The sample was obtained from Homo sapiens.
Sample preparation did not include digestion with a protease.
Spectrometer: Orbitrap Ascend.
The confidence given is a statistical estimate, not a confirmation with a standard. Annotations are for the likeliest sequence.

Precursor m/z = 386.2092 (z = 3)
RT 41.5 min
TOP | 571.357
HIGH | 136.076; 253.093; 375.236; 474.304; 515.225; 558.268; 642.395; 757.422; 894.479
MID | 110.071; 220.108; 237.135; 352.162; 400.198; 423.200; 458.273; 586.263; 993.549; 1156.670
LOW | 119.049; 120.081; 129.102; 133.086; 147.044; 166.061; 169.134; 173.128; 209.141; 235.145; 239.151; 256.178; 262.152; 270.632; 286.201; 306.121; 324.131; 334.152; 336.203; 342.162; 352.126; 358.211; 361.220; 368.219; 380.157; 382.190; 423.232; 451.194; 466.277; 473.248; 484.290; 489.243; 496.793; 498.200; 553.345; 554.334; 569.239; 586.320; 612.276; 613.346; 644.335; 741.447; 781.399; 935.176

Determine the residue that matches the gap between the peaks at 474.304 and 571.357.
That is a gap of 97.053, so it matches proline (P) (residue mass 97.053).

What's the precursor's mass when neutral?
1155.606 Da [(m/z − 1.00728) × 3].

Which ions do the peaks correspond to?
375.236 -> y3 +RSL; 474.304 -> y4 +V; 571.357 -> y5 +P; 642.395 -> y6 +A; 757.422 -> y7 +D; 894.479 -> y8 +H; 993.549 -> y9 +V; 400.198 -> b3 +YVH; 515.225 -> b4 +D; 586.263 -> b5 +A; 342.162 -> b6^2 +P; 358.211 -> y3-NH3; 553.345 -> y5-H2O; 554.334 -> y5-NH3; 382.190 -> b3-H2O; 235.145 -> a2; 558.268 -> a5; 209.141 -> internal-VH-CO; 237.135 -> internal-VH; 253.093 -> internal-HD; 256.178 -> internal-VR; 324.131 -> internal-HDA; 352.162 -> internal-VHD; 423.200 -> internal-VHDA; 110.071 -> imm. H; 136.076 -> imm. Y

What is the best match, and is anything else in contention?
YVHDAPVRSL
Match confidence: almost certain

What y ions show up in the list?
y3, y4, y5, y6, y7, y8 and y9.

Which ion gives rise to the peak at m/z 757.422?
At m/z 757.422 the ion is y7, which denotes the last 7 residues (DAPVRSL), charge 1+.

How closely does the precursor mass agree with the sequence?
Referenced to the computed m/z of 386.2085, the error is +1.8 ppm.